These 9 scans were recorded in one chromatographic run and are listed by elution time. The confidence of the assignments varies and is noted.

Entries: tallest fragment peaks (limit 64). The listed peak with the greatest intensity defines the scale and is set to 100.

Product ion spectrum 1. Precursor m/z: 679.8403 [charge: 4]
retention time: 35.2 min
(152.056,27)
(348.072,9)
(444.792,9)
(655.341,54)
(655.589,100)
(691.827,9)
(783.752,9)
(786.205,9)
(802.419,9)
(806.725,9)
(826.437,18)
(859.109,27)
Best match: unidentified

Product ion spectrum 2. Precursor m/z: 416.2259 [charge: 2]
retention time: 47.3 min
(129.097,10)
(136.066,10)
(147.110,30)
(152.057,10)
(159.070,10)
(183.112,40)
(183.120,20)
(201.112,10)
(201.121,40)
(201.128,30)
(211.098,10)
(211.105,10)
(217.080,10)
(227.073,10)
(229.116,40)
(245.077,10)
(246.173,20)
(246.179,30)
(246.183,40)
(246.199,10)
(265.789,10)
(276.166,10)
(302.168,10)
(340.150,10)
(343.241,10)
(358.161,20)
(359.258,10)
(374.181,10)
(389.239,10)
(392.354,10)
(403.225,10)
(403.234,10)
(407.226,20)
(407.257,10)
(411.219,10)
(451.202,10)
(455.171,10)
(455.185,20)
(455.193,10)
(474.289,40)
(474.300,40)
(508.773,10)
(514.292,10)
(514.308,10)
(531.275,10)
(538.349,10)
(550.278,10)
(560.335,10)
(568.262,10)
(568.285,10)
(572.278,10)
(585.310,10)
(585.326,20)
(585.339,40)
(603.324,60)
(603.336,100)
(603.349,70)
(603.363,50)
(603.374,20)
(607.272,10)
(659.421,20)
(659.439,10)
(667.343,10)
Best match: EVEDLVK (possible, 50%)
Peak labels:
y1	147.110
y2	246.183
y3	359.258
y4	474.289
y5	603.336
y5²⁺	302.168
b2	229.116
b3	358.161
y5-H2O	585.326
b2-H2O	211.105
b3-H2O	340.150
b4-H2O	455.171
b5-H2O	568.262
b6-H2O	667.343
a2	201.121
parent-H2O²⁺	407.226

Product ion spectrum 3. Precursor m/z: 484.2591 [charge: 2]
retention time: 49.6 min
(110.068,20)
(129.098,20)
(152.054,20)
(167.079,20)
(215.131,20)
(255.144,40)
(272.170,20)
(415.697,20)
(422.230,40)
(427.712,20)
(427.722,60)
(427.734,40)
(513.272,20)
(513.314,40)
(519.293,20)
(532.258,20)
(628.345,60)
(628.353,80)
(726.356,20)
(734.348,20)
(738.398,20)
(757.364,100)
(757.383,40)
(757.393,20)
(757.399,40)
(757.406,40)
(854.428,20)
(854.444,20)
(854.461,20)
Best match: LPEDLQPR (probable, 90%)
Mods: none; Precursor mass error: -10.1 ppm; Protein: Guanine nucleotide-binding protein subunit beta-like protein (CHLRE_12g495650v5, A0A2K3D224); Taxon: Chlamydomonas reinhardtii
Peak labels:
y2	272.170
y4	513.314
y5	628.345
y6	757.383
y7	854.444
y7²⁺	427.722
y2-NH3	255.144

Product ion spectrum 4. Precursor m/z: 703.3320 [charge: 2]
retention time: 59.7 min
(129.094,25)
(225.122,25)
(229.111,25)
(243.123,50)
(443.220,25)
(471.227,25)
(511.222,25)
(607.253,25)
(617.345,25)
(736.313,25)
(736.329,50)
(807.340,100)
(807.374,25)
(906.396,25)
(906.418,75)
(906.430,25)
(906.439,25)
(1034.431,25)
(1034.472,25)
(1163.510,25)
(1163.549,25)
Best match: no peptide assigned

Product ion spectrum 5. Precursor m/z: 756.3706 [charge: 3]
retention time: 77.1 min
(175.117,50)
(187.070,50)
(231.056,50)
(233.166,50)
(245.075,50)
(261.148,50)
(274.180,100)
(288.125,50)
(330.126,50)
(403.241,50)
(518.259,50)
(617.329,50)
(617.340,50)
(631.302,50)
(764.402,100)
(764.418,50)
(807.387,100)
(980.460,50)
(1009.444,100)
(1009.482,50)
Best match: no peptide assigned

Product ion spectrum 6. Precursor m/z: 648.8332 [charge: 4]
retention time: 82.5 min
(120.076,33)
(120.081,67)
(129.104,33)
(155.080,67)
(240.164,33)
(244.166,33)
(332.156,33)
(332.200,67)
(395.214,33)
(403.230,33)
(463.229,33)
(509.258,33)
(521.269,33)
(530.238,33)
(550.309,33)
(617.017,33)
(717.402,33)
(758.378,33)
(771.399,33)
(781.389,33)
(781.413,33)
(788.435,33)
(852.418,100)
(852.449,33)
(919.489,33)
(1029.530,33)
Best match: no peptide assigned

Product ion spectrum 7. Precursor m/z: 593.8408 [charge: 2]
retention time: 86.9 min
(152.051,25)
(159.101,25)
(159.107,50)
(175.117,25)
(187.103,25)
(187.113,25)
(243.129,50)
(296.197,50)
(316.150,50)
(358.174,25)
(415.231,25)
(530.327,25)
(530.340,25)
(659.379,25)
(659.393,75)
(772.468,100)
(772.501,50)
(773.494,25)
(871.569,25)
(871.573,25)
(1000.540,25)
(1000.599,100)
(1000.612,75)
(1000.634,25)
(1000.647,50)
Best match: no reliable match

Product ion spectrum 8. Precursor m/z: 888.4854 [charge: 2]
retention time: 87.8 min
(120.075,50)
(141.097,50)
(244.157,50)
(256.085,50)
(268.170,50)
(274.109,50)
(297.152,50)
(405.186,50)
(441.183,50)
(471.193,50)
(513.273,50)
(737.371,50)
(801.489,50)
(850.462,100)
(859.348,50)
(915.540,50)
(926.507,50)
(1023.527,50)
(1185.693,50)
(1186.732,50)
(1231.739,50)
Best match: not identified

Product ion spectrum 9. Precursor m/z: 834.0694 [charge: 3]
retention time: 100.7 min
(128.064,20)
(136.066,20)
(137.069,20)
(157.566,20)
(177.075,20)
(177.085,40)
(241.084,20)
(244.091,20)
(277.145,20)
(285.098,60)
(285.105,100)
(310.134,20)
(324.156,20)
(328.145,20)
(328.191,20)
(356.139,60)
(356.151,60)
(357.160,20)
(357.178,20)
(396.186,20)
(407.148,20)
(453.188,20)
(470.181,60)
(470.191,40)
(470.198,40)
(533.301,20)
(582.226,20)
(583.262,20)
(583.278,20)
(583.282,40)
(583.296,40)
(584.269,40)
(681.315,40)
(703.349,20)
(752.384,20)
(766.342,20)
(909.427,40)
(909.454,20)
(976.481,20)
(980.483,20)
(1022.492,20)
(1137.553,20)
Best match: PGSAGGRPGTAGGRPGTASGRPGT[Phospho]AGGR (unlikely, 30%); or M[Oxidation]HAQGRRSGLTAAQGYSTPGT[Phospho]TR (unlikely, 5%)
Peak labels (top candidate):
y12²⁺	584.269
b7	583.296
b11	909.454
b23²⁺	980.483
b2-H2O	137.069

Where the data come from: Organism: Chlamydomonas reinhardtii. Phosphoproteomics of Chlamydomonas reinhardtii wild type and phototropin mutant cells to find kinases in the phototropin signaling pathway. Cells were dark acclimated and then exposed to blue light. The enzyme used for digestion was trypsin. Instrument: TripleTOF 5600.